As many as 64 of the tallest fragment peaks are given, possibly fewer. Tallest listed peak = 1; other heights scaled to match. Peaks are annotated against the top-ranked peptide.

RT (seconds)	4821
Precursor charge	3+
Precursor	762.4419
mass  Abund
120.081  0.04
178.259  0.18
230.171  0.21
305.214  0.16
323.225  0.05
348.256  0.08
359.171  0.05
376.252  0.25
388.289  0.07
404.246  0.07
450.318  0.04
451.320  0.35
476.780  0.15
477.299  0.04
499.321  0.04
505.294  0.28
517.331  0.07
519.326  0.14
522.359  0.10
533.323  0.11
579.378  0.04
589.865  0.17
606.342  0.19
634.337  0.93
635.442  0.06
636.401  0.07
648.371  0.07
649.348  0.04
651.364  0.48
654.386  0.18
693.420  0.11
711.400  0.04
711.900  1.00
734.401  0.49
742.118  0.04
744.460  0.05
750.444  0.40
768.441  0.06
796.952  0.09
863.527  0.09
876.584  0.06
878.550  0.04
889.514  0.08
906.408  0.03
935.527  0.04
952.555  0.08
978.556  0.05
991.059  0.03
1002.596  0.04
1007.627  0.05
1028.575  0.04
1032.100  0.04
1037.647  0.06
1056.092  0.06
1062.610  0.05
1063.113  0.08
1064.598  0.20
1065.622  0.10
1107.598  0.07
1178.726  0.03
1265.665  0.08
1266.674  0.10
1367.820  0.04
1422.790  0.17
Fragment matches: {"305.214": "whole tag", "451.320": "y1", "476.780": "b5++", "533.323": "b6++", "579.378": "y2", "589.865": "b7++", "636.401": "y3", "654.386": "b8++", "693.420": "y4", "711.900": "b9++", "750.444": "y5", "768.441": "b10++", "796.952": "b11++", "863.527": "y6", "935.527": "b5-NH3", "952.555": "b5", "978.556": "y7", "1107.598": "y8", "1178.726": "b7", "1422.790": "b9"}
Leading candidate: [TMTpro]-RYTLNILEDIGGGQK[TMTpro]
Match probability: 99%
Modifications: a TMTpro tag on the N-terminus and a TMTpro tag on K15; Monoisotopic mass: 2284.3036 Da; Precursor mass error: +0.1 ppm; Explained intensity: 39%; Bond coverage: 10 of 14; Protein match: Plastin-2 (Lcp1, Q61233); Location: 501-515; Taxon: Mus musculus; Order not fixed by the main ion series: R1-N5

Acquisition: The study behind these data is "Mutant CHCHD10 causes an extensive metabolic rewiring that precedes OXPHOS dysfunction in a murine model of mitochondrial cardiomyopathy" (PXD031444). The sample was taken from Mus musculus. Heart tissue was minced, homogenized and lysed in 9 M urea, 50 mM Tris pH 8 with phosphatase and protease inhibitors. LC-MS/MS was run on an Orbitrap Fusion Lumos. Sample details: material: heart. Peptides were produced with trypsin as the protease. Run on Orbitrap Fusion Lumos, fragmented with HCD.